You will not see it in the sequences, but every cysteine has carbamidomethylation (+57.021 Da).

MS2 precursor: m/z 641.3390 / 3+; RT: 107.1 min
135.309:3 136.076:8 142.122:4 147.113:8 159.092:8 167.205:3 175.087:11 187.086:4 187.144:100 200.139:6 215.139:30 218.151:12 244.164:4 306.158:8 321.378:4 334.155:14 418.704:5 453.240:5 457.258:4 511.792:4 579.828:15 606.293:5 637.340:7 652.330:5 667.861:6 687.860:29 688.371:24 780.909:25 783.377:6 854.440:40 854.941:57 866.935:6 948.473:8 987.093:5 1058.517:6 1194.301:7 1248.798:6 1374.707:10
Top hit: TIFWTDSQLDRIEVAK
Posterior probability: 90%
Elemental formula: C87H136N22O27
Mass error: +0.3 ppm
Cleavages seen: 7 of 15
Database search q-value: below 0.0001
Taxon: Mus musculus
Order not fixed by the main ion series: T1-I2, S7-V14
Identified fragments: {"y_1": 147.113, "Imm-W": 159.092, "a_2": 187.144, "y_2-H2O": 200.139, "b_2": 215.139, "y_2": 218.151, "int. FW-CO": 306.158, "int. FW": 334.155, "y_10++": 579.828, "y_11++": 637.340, "y_12++": 687.860, "y_13++": 780.909, "y_14++": 854.440, "y_14++ iso1": 854.941, "y_12": 1374.707}

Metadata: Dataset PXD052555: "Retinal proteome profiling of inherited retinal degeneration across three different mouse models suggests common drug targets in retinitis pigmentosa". Species: Mus musculus. Experimental condition: material: retina; genotype: Pde6b rd10 homozygous; health: retinitis pigmentosa model; time: postnatal day 38; setting: dark rearing to postnatal day 28, then cyclic light rearing for 9 days; sex: male. Protease: trypsin. Spectra were acquired by HCD fragmentation; the instrument was Q Exactive.